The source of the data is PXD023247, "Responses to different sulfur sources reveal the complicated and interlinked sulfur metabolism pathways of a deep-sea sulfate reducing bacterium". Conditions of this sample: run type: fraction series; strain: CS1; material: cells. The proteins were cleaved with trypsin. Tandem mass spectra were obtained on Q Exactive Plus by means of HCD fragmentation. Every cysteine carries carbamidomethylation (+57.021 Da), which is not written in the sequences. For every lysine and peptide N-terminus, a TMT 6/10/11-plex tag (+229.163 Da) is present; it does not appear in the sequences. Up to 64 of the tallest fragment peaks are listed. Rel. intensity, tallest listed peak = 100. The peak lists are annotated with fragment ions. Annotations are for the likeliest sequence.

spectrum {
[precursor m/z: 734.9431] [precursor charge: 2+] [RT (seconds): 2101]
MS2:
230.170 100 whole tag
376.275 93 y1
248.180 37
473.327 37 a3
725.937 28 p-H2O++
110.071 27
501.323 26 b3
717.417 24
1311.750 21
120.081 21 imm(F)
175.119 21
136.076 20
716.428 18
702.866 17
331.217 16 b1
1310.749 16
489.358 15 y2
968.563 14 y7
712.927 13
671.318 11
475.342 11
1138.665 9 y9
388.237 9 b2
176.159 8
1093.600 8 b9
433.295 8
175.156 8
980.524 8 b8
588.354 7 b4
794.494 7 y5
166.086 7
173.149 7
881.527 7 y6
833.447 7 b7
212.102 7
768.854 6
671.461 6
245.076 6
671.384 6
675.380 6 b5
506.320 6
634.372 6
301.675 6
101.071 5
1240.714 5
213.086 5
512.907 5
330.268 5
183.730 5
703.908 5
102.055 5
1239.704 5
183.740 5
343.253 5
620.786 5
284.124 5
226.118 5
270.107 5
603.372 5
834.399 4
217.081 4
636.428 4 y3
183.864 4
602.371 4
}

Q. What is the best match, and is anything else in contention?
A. TGISSGTFIK (99%)

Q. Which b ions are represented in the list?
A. b1, b2, b3, b4, b5, b7, b8 and b9.

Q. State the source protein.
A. Fructose-1,6-bisphosphatase (glpX, A0A6P1ZMW9), residues 274 to 283.